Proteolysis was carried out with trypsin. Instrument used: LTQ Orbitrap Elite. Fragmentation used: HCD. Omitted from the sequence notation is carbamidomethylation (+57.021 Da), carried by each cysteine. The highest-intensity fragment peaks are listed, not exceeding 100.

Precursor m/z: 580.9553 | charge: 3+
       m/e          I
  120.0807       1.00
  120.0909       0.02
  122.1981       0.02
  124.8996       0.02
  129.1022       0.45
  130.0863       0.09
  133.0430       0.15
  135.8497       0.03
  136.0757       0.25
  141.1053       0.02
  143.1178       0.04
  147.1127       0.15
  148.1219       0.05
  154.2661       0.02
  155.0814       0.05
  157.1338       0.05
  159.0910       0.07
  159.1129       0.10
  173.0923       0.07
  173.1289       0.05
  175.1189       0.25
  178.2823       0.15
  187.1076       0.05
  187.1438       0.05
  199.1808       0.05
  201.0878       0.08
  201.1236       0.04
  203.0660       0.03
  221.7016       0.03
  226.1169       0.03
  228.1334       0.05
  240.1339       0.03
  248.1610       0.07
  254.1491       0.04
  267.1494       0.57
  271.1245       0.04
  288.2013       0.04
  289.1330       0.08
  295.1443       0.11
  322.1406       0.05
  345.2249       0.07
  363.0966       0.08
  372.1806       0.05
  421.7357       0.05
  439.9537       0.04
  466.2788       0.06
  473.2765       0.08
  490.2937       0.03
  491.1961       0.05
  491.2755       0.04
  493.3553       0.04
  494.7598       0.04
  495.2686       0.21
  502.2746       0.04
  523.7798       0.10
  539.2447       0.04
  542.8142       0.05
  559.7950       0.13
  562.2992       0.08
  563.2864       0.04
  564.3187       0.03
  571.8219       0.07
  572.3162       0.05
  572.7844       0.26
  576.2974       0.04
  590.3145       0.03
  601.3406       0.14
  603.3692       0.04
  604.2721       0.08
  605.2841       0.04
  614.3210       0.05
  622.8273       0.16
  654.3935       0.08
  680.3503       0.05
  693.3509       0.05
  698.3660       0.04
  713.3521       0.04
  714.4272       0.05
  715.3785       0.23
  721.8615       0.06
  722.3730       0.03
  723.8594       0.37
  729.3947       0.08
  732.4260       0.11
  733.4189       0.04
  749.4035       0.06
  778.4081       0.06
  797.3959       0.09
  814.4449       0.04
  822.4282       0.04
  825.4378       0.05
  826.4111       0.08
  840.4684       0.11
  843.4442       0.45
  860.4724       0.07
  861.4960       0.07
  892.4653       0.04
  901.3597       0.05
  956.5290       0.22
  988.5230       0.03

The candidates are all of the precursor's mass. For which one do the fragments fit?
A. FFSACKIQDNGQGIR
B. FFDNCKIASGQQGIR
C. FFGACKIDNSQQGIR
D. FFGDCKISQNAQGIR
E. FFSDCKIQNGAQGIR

E, which is FFSDCKIQNGAQGIR. Ion types: b and y; matched: 8 for A, 8 for B, 8 for C, 7 for D and 14 for E.

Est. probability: 99%
Ion assignments:
| m/z | ion |
|---|---|
| 120.0807 | immonium F |
| 133.0430 | immonium C(cam) |
| 175.1189 | y1 |
| 203.0660 | SD internal |
| 267.1494 | a2 |
| 288.2013 | y2 |
| 289.1330 | CK internal |
| 295.1443 | b2 |
| 345.2249 | y3 |
| 363.0966 | SDC internal |
| 473.2765 | y4 |
| 542.8142 | y10^2+ |
| 601.3406 | y6 |
| 614.3210 | y11-17^2+ |
| 622.8273 | y11^2+ |
| 680.3503 | y12^2+ |
| 698.3660 | y7-17 |
| 715.3785 | y7 |
| 723.8594 | y13^2+ |
| 797.3959 | y14^2+ |
| 826.4111 | y8-17 |
| 843.4442 | y8 |
| 956.5290 | y9 |